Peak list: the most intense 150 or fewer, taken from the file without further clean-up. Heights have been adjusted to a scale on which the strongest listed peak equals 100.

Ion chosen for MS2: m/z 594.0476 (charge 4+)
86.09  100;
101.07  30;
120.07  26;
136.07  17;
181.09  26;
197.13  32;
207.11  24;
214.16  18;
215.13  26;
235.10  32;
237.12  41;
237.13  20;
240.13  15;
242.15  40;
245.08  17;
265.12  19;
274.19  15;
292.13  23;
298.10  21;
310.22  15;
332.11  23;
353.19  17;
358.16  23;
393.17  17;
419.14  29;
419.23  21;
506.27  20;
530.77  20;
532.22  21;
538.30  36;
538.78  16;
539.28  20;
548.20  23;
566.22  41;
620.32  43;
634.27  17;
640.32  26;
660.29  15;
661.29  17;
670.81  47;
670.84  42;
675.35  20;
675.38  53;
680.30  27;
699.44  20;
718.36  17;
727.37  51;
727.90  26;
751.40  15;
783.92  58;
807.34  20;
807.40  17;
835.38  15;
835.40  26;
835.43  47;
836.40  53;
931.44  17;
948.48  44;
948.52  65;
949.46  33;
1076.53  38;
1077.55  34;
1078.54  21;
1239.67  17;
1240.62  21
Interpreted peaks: 274.19 y2, 538.30 y4, 675.35 y5, 835.38 y6, 948.48 y7, 1076.53 y8, 670.81 y10 2+, 727.37 y11 2+, 783.92 y12 2+, 235.10 b2, 566.22 b5, 931.44 y7-NH3, 718.36 y11-H2O 2+, 548.20 b5-H2O, 661.29 b6-H2O, 207.11 a2, 332.11 int(SDE), 358.16 int(DEL), 419.14 int(SSDE), 136.07 Imm-Y
Possible sequences: {"FSSDELQILTYQLC[Carbamidomethyl]HTYVR": "very high, 99%"}
PTMs: carbamidomethylation on C14
Chemical formula: C106H161N27O33S
Error: +6.0 ppm
Matched intensity: 32%
Protein's organism: Homo sapiens

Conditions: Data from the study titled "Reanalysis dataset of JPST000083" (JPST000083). The sample is from Homo sapiens. Recorded for this sample: strain: 414C2 induced pluripotent stem cell line; material: cells. Proteins were subjected to digestion with trypsin. Tandem mass spectra were obtained on TripleTOF 5600.